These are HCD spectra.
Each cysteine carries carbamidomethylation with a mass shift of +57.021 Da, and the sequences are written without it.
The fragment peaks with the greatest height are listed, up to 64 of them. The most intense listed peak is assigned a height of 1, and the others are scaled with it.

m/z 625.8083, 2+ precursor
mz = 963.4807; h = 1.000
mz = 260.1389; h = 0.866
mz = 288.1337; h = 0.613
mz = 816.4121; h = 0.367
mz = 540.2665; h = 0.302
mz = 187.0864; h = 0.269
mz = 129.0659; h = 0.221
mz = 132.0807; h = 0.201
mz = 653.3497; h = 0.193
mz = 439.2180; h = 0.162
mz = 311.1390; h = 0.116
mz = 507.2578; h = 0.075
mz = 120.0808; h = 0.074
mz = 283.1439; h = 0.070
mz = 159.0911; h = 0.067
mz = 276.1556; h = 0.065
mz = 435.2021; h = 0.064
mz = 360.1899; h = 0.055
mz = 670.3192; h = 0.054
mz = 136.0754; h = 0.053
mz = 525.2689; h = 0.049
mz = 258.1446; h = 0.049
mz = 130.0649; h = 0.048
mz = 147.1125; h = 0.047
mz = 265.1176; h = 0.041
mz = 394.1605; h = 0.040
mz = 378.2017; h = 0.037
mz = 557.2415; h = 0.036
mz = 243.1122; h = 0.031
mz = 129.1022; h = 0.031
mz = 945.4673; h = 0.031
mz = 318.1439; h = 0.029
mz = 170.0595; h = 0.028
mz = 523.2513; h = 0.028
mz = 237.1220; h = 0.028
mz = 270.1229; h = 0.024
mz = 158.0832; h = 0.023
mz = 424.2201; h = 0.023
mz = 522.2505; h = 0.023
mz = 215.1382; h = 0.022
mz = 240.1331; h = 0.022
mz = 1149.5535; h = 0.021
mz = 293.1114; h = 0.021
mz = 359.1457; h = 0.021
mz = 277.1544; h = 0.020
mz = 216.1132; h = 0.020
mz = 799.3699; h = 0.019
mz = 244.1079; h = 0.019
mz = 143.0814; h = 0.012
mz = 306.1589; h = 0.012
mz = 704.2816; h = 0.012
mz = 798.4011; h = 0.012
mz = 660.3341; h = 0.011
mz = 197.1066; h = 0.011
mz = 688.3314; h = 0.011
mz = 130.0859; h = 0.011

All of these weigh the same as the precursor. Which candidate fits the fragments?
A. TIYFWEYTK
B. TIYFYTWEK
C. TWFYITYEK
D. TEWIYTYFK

Option C: TWFYITYEK.

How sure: almost certain
Peak assignments: 963.4807 (y7), 260.1389 (a2), 288.1337 (b2), 816.4121 (y6), 540.2665 (y4), 653.3497 (y5), 439.2180 (y3), 311.1390 (int FY), 120.0808 (imm F), 283.1439 (int FY-CO), 159.0911 (imm W), 276.1556 (y2), 435.2021 (b3), 360.1899 (int YIT-H2O), 136.0754 (imm Y), 525.2689 (int FYIT), 258.1446 (y2-H2O), 147.1125 (y1), 265.1176 (int TY), 394.1605 (int TYE), 378.2017 (int YIT), 129.1022 (y1-H2O), 945.4673 (y7-H2O), 237.1220 (int TY-CO), 270.1229 (b2-H2O), 424.2201 (int FYI), 522.2505 (y4-H2O), 215.1382 (int IT), 1149.5535 (y8), 293.1114 (int YE), 277.1544 (int YI), 798.4011 (y6-H2O), 130.0859 (y1-NH3)